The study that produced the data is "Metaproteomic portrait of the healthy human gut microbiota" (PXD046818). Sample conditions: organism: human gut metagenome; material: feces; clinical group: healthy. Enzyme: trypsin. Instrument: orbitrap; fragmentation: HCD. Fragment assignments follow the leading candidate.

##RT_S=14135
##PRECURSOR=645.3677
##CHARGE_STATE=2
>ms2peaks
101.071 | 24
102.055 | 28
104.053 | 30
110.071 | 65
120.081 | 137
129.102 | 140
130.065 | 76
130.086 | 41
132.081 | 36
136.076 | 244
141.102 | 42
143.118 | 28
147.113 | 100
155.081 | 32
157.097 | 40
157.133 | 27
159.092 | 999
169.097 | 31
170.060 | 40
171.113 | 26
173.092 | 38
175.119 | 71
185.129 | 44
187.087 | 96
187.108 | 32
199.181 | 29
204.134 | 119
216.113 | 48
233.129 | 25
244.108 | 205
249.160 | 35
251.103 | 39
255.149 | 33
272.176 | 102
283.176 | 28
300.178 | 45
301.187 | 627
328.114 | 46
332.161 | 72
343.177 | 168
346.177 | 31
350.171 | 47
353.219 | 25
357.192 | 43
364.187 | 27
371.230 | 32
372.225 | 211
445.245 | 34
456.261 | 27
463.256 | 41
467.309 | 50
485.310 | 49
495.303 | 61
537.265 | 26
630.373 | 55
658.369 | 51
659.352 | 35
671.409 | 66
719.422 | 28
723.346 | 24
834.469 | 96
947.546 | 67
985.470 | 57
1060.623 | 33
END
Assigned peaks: 129.102 -> a2, 130.086 -> y1-17, 136.076 -> immonium Y, 141.102 -> int. AP-28, 147.113 -> y1, 155.081 -> int. PG, 157.097 -> b2, 157.133 -> int. IA-28, 159.092 -> immonium W, 169.097 -> int. AP, 185.129 -> int. IA, 187.108 -> y2-17, 204.134 -> y2, 216.113 -> int. GW-28, 244.108 -> int. GW, 251.103 -> int. YS, 283.176 -> y3-18, 301.187 -> y3, 332.161 -> int. YSV-18, 343.177 -> b3, 346.177 -> int. LYS-18, 350.171 -> int. YSV, 357.192 -> int. GWL, 364.187 -> int. LYS, 371.230 -> int. SVIA, 372.225 -> y4, 456.261 -> b4, 463.256 -> int. LYSV, 485.310 -> y5, 671.409 -> y7, 834.469 -> y8
Hits:
* VGWLYSVIAPGK (confidence 99%)
Monoisotopic mass: 1288.7180 Da
Precursor mass error: +2.2 ppm
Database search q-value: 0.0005
Apparently also in the isolation window: GRAPLYPDDILWNFEK (3+), giving 495.303 -> b5, 537.265 -> y4, 658.369 -> b6, 723.346 -> y5, 985.470 -> b9